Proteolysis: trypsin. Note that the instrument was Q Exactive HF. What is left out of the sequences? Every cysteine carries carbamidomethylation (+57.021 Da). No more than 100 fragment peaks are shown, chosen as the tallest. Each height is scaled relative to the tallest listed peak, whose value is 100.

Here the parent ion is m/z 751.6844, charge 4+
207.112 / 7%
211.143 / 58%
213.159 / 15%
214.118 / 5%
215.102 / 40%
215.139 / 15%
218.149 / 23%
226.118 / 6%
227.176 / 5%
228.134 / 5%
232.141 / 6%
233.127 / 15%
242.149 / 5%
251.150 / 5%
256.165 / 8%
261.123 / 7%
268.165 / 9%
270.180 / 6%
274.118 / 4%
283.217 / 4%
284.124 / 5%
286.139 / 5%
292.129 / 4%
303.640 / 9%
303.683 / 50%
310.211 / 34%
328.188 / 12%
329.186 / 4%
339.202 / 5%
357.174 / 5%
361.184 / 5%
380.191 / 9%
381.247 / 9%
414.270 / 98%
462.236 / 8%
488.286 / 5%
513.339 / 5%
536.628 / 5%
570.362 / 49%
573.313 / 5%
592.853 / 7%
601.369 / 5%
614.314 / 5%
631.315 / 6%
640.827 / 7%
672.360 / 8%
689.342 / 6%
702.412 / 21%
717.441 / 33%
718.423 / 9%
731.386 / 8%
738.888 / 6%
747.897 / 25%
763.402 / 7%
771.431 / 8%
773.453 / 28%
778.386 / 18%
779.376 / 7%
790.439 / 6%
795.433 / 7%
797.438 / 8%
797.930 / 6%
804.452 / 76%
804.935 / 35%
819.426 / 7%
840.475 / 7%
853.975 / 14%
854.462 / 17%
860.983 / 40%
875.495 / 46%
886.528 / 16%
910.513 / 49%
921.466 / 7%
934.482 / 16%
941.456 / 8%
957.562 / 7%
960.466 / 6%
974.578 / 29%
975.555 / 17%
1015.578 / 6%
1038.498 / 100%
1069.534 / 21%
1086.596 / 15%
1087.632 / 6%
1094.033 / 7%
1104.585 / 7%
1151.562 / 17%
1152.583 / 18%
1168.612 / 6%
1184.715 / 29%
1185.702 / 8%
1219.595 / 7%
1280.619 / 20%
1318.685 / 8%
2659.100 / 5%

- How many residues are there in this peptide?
  30 residues in total.

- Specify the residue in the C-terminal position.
  Lysine, i.e. K.

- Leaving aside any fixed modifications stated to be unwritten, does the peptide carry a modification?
  Nope.

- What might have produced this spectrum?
  VDKHSTGGVGDKVTLILVPLVASFGVPVAK
Reliability: 99%

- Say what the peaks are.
  GGV internal	214.118
b2	215.102
y2	218.149
PVA internal	268.165
SFG-H2O internal	274.118
SFG internal	292.129
LVP internal	310.211
PLVA internal	381.247
y4	414.270
y5	513.339
b16³⁺	536.628
y6	570.362
y12²⁺	592.853
b13²⁺	640.827
b15-H2O²⁺	738.888
b15²⁺	747.897
b16-H2O²⁺	795.433
y8	804.452
b17²⁺	860.983
y9	875.495
b18²⁺	910.513
y10	974.578
b20²⁺	1015.578
y11	1087.632
y12	1184.715
Probably co-isolated: DVIAAAGYGQAFTHGIGHGIGLDIHEIPYFGNVEGR [z=5] - y2 232.141, b3 328.188, y3 361.184, y6 631.315, y7 778.386, y9 1038.498, y11 1280.619